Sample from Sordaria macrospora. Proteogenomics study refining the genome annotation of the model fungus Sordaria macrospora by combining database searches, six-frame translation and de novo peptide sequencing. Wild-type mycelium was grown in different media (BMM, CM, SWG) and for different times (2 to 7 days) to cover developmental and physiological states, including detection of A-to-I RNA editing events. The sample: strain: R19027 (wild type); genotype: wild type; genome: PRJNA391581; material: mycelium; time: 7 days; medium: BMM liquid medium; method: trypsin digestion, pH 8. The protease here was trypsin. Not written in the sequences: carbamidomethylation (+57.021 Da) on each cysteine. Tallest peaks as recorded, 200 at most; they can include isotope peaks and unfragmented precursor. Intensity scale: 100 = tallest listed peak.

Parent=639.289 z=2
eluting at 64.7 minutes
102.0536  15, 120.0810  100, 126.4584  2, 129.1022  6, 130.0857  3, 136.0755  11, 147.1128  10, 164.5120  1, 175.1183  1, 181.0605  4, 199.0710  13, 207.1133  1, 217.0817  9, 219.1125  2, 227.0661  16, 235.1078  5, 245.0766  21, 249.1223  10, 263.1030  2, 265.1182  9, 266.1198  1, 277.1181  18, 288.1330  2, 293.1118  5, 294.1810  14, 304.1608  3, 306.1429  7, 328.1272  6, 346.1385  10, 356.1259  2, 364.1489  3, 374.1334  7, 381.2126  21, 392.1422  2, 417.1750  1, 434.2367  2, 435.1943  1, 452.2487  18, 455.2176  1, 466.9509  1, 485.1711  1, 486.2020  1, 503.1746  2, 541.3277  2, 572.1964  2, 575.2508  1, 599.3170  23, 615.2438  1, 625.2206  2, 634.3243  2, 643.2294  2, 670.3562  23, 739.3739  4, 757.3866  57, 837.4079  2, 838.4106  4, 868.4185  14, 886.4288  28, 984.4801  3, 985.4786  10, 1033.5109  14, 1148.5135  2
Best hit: EDFESAFASFK (firm)
Monoisotopic mass: 1276.5612 Da
Cleavages seen: 10 of 10
From protein: EDE1 protein (SMACR_08160, A0A8S8ZCT8)
Measured neutral mass: 1276.563 Da
Residues the ladder does not order: none
Peak annotations:
* 102.0536 = a1
* 120.0810 = imm F
* 129.1022 = y1-18
* 130.0857 = y1-17
* 147.1128 = y1
* 207.1133 = int(SF-28)
* 217.0817 = a2
* 219.1125 = int(AF)
* 227.0661 = b2-18
* 235.1078 = int(SF)
* 245.0766 = b2
* 249.1223 = int(FE-28)
* 263.1030 = int(DF)
* 277.1181 = int(FE)
* 288.1330 = int(SAF-18)
* 294.1810 = y2
* 306.1429 = int(SAF)
* 364.1489 = a3
* 374.1334 = b3-18
* 381.2126 = y3
* 392.1422 = b3
* 434.2367 = y4-18
* 452.2487 = y4
* 503.1746 = b4-18
* 599.3170 = y5
* 670.3562 = y6
* 739.3739 = y7-18
* 757.3866 = y7
* 868.4185 = y8-18
* 886.4288 = y8
* 1148.5135 = y10